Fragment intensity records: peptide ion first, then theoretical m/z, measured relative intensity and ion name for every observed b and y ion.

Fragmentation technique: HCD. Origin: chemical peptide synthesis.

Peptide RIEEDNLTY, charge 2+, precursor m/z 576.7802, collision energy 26
    182.0812 [45] y1
    270.1924 [1] b2
    283.1288 [52] y2
    322.1559 [1] b5^2
    379.1774 [7] b6^2
    396.2129 [1] y3
    399.2350 [4] b3
    435.7194 [9] b7^2
    486.2433 [41] b8^2
    528.2776 [4] b4
    625.2828 [1] y5
    643.3046 [10] b5
    757.3475 [75] b6
    870.4316 [100] b7
    971.4792 [48] b8

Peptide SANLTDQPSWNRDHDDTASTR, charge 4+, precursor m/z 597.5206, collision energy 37
    159.0764 [34] b2
    175.1190 [11] y1
    273.1194 [16] b3
    276.1666 [1] y2
    363.1987 [5] y3
    386.2034 [2] b4
    434.2358 [7] y4
    451.7018 [3] y8^2
    487.2511 [1] b5
    509.2152 [1] y9^2
    520.8977 [2] y13^3
    535.2834 [38] y5
    553.2487 [16] y14^3
    587.2658 [4] y10^2
    602.2780 [1] b6
    634.2772 [2] y16^3
    644.2872 [10] y11^2
    650.3104 [26] y6
    667.9597 [2] y17^3
    705.6544 [1] y18^3
    737.3269 [12] y12^2
    738.3212 [6] b20^3
    765.3373 [10] y7
    767.3477 [1] y20^3
    780.8429 [22] y13^2
    811.8690 [3] b14^2
    829.3693 [100] y14^2
    869.3824 [1] b15^2
    893.3986 [14] y15^2
    902.3962 [12] y8
    950.9120 [10] y16^2
    1001.4359 [11] y17^2
    1017.4232 [3] y9
    1057.9779 [1] y18^2

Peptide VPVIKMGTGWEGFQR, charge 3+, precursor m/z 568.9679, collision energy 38
    175.1190 [55] y1
    197.1284 [79] b2
    225.6266 [2] y3^2
    296.1969 [4] b3
    303.1775 [10] y2
    409.2809 [2] b4
    450.2459 [10] y3
    507.2674 [100] y4
    636.3100 [64] y5
    648.8113 [21] y11^2
    705.3533 [11] y12^2
    754.8876 [3] y13^2
    803.4139 [4] y14^2
    822.3893 [12] y6
    879.4108 [21] y7
    980.4584 [10] y8
    1037.4799 [42] y9
    1168.5204 [45] y10
    1296.6154 [11] y11
    1409.6995 [2] y12

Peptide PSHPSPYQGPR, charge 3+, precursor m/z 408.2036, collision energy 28
    175.1190 [15] y1
    185.0921 [11] b2
    253.6215 [44] b5^2
    272.1717 [9] y2
    302.1479 [27] b6^2
    322.1510 [30] b3
    329.1932 [80] y3
    359.1876 [69] y6^2
    383.6796 [8] b7^2
    402.7036 [3] y7^2
    447.7089 [4] b8^2
    451.2299 [14] y8^2
    457.2518 [100] y4
    476.2196 [9] b9^2
    506.2358 [45] b5
    563.2755 [7] y10^2
    603.2885 [11] b6
    620.3151 [35] y5
    717.3679 [79] y6
    766.3519 [17] b7
    804.3999 [5] y7
    901.4526 [7] y8

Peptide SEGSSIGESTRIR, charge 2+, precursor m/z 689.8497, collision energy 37
    175.1190 [73] y1
    217.0819 [100] b2
    274.1034 [40] b3
    288.2030 [11] y2
    361.1354 [8] b4
    409.7276 [11] y7^2
    466.2696 [12] y8^2
    509.7856 [13] y9^2
    546.2518 [7] b11^2
    553.3016 [10] y10^2
    581.8124 [90] y11^2
    632.3839 [25] y5
    646.3337 [26] y12^2
    818.4479 [55] y7
    931.5320 [10] y8
    1018.5640 [9] y9
    1091.4963 [24] b11
    1162.6174 [11] y11

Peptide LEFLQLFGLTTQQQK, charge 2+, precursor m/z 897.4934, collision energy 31
    147.1128 [8] y1
    243.1339 [100] b2
    275.1714 [7] y2
    390.2024 [76] b3
    403.2299 [13] y3
    503.2864 [17] b4
    531.2885 [13] y4
    631.3450 [17] b5
    632.3362 [35] y5
    646.3539 [1] y11^2
    733.3839 [47] y6
    744.4291 [11] b6
    846.4680 [15] y7
    891.4974 [2] b7
    903.4894 [83] y8
    948.5189 [3] b8
    1050.5579 [83] y9
    1163.6418 [45] y10
    1291.7004 [18] y11
    1404.7845 [7] y12
    1551.8529 [4] y13

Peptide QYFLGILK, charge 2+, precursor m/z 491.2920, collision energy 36
    147.1128 [86] y1
    260.1969 [100] y2
    292.1292 [5] b2
    373.2809 [10] y3
    430.3024 [96] y4
    439.1976 [4] b3
    543.3865 [56] y5
    690.4549 [45] y6
    853.5182 [6] y7

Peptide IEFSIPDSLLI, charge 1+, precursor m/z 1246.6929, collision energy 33
    243.1339 [100] b2
    245.1860 [14] y2
    390.2024 [33] b3
    477.2344 [32] b4
    657.3818 [69] y6
    1115.5983 [15] b10
    1133.6089 [68] y10

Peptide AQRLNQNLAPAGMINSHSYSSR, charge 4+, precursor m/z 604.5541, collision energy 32
    175.1190 [7] y1
    262.1510 [2] y2
    349.1830 [4] y3
    356.1985 [9] b6^2
    356.2041 [9] b3
    413.2199 [21] b7^2
    469.2097 [4] y8^2
    469.5542 [24] y13^3
    469.7620 [13] b8^2
    512.2463 [5] y4
    525.7518 [7] y9^2
    583.3311 [6] b5
    591.2720 [7] y10^2
    599.2784 [14] y5
    619.7828 [30] y11^2
    635.3234 [3] b18^3
    655.3013 [27] y12^2
    703.8277 [100] y13^2
    711.3896 [11] b6
    736.3373 [9] y6
    739.3463 [15] y14^2
    823.3693 [17] y7
    825.4326 [24] b7
    937.4122 [30] y8
    1009.5538 [22] b9
    1050.4963 [14] y9
    1181.5367 [5] y10
    1238.5582 [11] y11
    1309.5953 [4] y12